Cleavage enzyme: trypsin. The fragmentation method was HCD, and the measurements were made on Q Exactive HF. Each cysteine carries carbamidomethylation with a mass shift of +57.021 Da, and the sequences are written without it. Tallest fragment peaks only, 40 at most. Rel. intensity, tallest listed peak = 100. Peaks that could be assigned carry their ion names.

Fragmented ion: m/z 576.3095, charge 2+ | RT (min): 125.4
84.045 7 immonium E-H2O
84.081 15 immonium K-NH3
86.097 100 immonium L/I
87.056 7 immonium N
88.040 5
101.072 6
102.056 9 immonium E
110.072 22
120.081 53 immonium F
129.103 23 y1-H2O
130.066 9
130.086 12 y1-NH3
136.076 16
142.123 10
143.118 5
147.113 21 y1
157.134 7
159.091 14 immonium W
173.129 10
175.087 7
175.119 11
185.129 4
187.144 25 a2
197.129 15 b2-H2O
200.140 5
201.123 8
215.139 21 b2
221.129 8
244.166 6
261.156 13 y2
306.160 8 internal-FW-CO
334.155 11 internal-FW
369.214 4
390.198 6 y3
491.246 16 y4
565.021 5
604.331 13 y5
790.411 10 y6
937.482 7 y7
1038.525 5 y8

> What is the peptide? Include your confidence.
{"ITFWLTENK": "99%"}

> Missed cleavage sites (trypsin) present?
None were missed.

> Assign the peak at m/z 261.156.
The ion observed at m/z 261.156 is y2. It represents the last 2 residues (NK), charge 1+.